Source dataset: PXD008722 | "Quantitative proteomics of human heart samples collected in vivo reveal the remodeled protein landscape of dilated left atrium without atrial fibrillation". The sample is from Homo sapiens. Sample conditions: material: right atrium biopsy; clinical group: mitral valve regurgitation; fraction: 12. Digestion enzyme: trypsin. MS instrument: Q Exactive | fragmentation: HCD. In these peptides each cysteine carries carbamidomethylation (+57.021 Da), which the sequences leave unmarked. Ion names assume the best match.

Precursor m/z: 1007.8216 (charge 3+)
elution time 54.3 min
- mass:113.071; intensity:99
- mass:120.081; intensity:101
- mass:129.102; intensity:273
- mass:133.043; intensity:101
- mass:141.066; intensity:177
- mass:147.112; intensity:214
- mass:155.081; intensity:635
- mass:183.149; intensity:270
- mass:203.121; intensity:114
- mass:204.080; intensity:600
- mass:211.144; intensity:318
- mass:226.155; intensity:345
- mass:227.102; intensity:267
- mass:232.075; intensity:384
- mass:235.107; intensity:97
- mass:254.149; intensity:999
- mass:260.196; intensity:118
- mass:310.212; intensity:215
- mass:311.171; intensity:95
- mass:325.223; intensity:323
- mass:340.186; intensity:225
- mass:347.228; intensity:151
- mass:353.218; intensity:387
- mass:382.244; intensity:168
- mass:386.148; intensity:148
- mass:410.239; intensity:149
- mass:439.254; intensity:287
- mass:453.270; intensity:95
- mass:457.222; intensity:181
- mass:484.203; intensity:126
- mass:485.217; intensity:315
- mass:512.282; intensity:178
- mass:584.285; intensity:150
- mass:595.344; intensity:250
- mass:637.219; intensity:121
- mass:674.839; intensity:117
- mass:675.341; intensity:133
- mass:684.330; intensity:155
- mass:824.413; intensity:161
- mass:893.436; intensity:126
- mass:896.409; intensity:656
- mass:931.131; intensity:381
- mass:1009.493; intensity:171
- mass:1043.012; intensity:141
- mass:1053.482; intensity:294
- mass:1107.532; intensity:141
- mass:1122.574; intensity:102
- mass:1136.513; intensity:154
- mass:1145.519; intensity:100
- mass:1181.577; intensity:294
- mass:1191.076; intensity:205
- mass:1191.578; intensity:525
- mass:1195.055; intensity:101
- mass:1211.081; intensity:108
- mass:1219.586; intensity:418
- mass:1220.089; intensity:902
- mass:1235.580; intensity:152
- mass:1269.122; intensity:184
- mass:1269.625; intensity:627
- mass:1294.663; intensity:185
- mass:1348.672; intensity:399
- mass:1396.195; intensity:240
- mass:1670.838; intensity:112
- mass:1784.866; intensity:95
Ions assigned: 147.112 -> y1+, 347.228 -> y3+, 595.344 -> y5+, 824.413 -> y7+, 1053.482 -> y9+, 1181.577 -> y10+, 1294.663 -> y11+, 1784.866 -> y15+, 1191.076 -> y21++, 1219.586 -> y22++, 1269.122 -> y23++, 232.075 -> b2+, 386.148 -> b4+, 485.217 -> b5+, 584.285 -> b6+, 129.102 -> y1-H2O+, 1211.081 -> y22-NH3++, 133.043 -> a1+, 204.080 -> a2+, 457.222 -> a5+, 254.149 -> int. PGV, 353.218 -> int. PGVV, 410.239 -> int. PGVVG, 484.203 -> int. PAEAD, 120.081 -> Imm-F, 1191.578 -> y21++ iso1, 1220.089 -> y22++ iso1
Ranking:
* CAPGVVGPAEADIDFDIIKNDNDTFTVK (almost certain)
PTMs: only the fixed ones | Chemical formula: C132H205N33O46S | Theoretical neutral mass: 3020.4437 Da | Precursor mass error: -0.2 ppm | Backbone bonds with an ion: 13 of 27 | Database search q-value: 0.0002 | Protein: Filamin-C (FLNC, Q14315) | Location: 805-832 | Neutral mass: 3020.443 Da
Another precursor seems to contribute: YASICQQNGIVPIVEPEILPDGDHDLK (3+), giving 235.107 -> b2+, 260.196 -> y2+, 512.282 -> y4+, 684.330 -> y6+, 896.409 -> y8+, 1009.493 -> y9+, 1122.574 -> y10+, 1348.672 -> y12+